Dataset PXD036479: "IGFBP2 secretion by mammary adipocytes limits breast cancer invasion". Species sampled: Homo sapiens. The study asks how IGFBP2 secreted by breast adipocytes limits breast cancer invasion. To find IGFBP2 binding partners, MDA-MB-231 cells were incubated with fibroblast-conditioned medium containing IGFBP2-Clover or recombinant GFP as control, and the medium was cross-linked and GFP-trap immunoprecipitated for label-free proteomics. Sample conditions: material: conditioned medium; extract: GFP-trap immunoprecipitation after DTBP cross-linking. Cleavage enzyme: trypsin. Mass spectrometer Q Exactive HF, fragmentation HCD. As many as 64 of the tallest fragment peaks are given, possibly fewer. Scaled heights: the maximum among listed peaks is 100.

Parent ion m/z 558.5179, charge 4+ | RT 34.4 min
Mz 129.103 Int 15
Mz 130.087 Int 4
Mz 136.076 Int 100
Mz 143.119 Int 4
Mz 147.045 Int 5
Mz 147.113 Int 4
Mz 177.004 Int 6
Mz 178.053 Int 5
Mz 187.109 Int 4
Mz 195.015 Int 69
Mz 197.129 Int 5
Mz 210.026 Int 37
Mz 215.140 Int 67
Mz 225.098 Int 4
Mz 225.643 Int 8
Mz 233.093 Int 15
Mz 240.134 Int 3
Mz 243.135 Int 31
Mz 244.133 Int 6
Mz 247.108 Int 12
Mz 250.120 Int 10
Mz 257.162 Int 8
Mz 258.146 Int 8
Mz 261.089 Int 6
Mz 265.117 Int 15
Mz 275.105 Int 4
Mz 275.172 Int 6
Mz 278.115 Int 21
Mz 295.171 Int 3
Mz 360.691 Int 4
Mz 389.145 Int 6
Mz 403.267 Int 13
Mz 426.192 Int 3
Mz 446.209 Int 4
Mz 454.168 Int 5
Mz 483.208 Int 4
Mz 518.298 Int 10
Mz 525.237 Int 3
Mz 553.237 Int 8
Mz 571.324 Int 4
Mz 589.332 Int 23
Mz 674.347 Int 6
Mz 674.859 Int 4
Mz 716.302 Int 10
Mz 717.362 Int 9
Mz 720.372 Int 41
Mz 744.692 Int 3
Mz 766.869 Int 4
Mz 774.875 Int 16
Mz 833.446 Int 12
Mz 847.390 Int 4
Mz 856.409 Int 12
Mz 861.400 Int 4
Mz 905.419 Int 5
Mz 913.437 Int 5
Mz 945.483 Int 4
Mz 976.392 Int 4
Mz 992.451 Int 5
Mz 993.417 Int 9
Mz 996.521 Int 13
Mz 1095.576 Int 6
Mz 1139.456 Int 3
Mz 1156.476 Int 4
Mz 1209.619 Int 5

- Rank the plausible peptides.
  LEYNYN[Deamidated]SHNVYIMADKQK
Chance of being right: 0.85
Also possible: LEYNYNSHN[Deamidated]VYIMADKQK, 0.15
The doubt is over which residue is modified.

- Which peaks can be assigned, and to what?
  y1 147.113, y2 275.172, y3 403.267, y4 518.298, y5 589.332, y5²⁺ 295.171, y6 720.372, y6²⁺ 360.691, y7 833.446, y8 996.521, y9 1095.576, y10 1209.619, y12²⁺ 717.362, y13²⁺ 774.875, y14²⁺ 856.409, y15²⁺ 913.437, b2 243.135, y1-H2O 129.103, y1-NH3 130.087, y2-H2O 257.162, y2-NH3 258.146, y5-H2O 571.324, y14-H2O²⁺ 847.390, a2 215.140, internal-SH 225.098, internal-YN-CO 250.120, internal-YN 278.115, internal-MADK 446.209, internal-N[Deamidated]SHN 454.168, imm(Y) 136.076

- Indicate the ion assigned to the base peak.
  For m/z 136.076, the assignment is imm(Y): the immonium ion of tyrosine.